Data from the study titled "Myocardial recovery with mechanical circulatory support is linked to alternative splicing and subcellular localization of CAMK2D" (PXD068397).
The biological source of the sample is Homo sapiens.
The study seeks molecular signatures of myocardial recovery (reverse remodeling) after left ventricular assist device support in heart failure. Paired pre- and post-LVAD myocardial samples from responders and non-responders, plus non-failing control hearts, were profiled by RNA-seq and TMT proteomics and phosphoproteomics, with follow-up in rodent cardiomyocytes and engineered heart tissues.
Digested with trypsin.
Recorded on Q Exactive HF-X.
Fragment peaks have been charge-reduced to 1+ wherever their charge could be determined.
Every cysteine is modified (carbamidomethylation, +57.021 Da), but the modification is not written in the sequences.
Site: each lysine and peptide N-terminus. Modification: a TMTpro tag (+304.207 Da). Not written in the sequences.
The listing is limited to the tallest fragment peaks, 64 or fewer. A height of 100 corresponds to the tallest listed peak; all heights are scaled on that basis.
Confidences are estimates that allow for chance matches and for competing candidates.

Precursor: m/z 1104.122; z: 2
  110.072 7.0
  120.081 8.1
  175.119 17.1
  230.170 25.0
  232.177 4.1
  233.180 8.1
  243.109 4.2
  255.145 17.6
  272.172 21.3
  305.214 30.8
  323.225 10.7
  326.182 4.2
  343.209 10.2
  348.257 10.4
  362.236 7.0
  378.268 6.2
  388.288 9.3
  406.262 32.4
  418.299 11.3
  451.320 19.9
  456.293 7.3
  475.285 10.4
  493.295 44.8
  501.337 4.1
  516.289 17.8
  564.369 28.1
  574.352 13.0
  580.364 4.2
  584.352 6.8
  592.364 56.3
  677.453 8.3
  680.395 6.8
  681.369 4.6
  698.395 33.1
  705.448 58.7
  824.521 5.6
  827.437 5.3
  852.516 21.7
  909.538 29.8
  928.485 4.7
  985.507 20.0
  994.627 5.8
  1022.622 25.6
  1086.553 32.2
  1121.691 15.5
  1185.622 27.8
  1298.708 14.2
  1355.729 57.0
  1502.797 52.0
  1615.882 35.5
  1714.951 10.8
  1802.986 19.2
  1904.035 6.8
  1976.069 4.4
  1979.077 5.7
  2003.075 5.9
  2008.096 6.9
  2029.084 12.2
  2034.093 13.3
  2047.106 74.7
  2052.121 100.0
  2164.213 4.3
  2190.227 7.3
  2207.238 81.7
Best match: TSVLFGLVTGTENQLAPR
Confidence in the match: firm, 99%
Mods: only the fixed ones | Theoretical neutral mass: 2206.2282 Da | Share of listed intensity explained: 68% | Bonds covered: 17 of 17 | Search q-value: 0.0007 | Organism: Homo sapiens | Neutral mass: 2206.229 Da | Residues the ladder does not order: none
Ions assigned:
  110.072 7.0 ?
  120.081 8.1 immonium F
  175.119 17.1 y1
  230.170 25.0 ?
  232.177 4.1 ?
  233.180 8.1 ?
  243.109 4.2 int(NQ)
  255.145 17.6 y2-NH3
  272.172 21.3 y2
  305.214 30.8 intact tag
  323.225 10.7 ?
  326.182 4.2 y3-NH3
  343.209 10.2 y3
  348.257 10.4 ?
  362.236 7.0 ?
  378.268 6.2 a1
  388.288 9.3 ?
  406.262 32.4 b1
  418.299 11.3 ?
  451.320 19.9 ?
  456.293 7.3 y4
  475.285 10.4 b2-H2O
  493.295 44.8 b2
  501.337 4.1 ?
  516.289 17.8 ?
  564.369 28.1 a3
  574.352 13.0 b3-H2O
  580.364 4.2 ?
  584.352 6.8 y5
  592.364 56.3 b3
  677.453 8.3 a4
  680.395 6.8 ?
  681.369 4.6 y6-NH3
  698.395 33.1 y6
  705.448 58.7 b4
  824.521 5.6 a5
  827.437 5.3 y7
  852.516 21.7 b5
  909.538 29.8 b6
  928.485 4.7 y8
  985.507 20.0 y9
  994.627 5.8 a7
  1022.622 25.6 b7
  1086.553 32.2 y10
  1121.691 15.5 b8
  1185.622 27.8 y11
  1298.708 14.2 y12
  1355.729 57.0 y13
  1502.797 52.0 y14
  1615.882 35.5 y15
  1714.951 10.8 y16
  1802.986 19.2 ?
  1904.035 6.8 ?
  1976.069 4.4 ?
  1979.077 5.7 ?
  2003.075 5.9 ?
  2008.096 6.9 ?
  2029.084 12.2 ?
  2034.093 13.3 ?
  2047.106 74.7 ?
  2052.121 100.0 ?
  2164.213 4.3 ?
  2190.227 7.3 ?
  2207.238 81.7 prec